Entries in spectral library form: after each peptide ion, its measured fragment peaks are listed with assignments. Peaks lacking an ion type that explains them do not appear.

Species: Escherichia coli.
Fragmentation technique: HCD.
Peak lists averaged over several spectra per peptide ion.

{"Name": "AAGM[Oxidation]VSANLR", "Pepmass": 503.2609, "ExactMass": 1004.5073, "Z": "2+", "ms2": [[72.081, 153, "immonium V"], [86.097, 999, "immonium L/I"], [115.087, 263, "a2+"], [143.081, 196, "b2+"], [175.119, 214, "y1+"], [200.103, 245, "b3+"], [347.137, 155, "b4+"], [473.281, 131, "y4+"], [560.315, 643, "y5+"], [659.383, 387, "y6+"]]}
Estimated probability: 0.99

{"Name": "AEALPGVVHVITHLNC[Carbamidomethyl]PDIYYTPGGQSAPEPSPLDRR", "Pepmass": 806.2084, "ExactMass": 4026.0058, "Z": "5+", "ms2": [[102.055, 75, "immonium E"], [136.076, 555, "immonium Y"], [155.081, 144, "internal-PG"], [166.114, 87, "y2++"], [173.092, 300, "a2+"], [175.119, 87, "y1+"], [201.087, 443, "b2+"], [254.150, 71, "internal-PGV"], [272.124, 493, "b3+"], [331.219, 151, "y2+"], [357.213, 73, "a4+"], [385.209, 56, "b4+"], [420.738, 122, "y7++"], [490.277, 42, "internal-PGVVH"], [521.934, 369, "y15+++"], [533.785, 83, "y9++"], [555.617, 60, "y16+++"], [589.347, 45, "internal-PGVVHV"], [612.820, 83, "y11++"], [705.362, 69, "y13++"], [733.870, 193, "y14++"], [773.387, 49, "y15-H2O++"], [773.887, 64, "y15-NH3++"], [782.397, 999, "y15++"], [832.919, 177, "y16++"], [840.469, 43, "y7+"], [856.445, 40, "b16++"], [914.453, 180, "y17++"], [962.490, 145, "b18++"], [995.984, 124, "y18++"], [1097.540, 59, "y29+++"], [1100.567, 128, "b20++"], [1158.565, 127, "y21++"], [1182.590, 44, "y32+++"], [1295.608, 43, "y23++"]]}
Estimated probability: 0.99